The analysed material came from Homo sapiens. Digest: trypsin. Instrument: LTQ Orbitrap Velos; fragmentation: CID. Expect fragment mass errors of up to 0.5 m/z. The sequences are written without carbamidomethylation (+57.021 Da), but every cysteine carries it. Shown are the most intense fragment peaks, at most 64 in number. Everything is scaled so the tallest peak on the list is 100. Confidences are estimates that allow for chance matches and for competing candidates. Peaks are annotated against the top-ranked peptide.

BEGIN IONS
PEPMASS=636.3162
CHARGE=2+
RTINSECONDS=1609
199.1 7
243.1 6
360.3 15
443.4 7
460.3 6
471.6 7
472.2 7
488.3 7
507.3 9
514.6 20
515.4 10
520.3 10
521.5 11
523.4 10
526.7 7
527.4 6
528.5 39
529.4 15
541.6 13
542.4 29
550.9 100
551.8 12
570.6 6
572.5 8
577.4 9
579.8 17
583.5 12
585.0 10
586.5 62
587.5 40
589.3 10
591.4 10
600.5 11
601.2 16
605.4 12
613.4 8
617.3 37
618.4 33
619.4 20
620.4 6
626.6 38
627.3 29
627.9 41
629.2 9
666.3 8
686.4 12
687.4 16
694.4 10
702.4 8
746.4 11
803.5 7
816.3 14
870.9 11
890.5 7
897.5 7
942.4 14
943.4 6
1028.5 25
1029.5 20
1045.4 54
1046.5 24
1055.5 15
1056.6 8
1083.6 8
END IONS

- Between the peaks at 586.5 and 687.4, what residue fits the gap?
  Gap: 100.9 | Match: threonine (T) | Residue mass: 101.0

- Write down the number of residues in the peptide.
  The peptide is 12 residues long.

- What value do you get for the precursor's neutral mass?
  Neutral mass = 2 × (m/z − 1.00728) = 1270.618 Da.

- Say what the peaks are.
  y3 360.3 | y5 586.5 | y6 687.4 | y7 816.3 | y10 1045.4 | y10 2+ 523.4 | y11 2+ 579.8 | b7 686.4 | y4-NH3 472.2 | y10-NH3 1028.5 | a2 199.1 | precursor-H2O 2+ 627.3 | y10-NH3 13C 1029.5 | y10 13C 1046.5

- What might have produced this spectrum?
  * LIGGDETPEGQR	0.99

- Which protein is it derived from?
  UDP-glucose 6-dehydrogenase (UGDH, O60701), residues 179 to 190.

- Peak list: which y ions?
  y3, y5, y6, y7, y10 and y11.

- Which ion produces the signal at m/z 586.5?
  The peak at m/z 586.5 is y5: the last 5 residues (PEGQR), charge 1+.

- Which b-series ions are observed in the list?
  b7.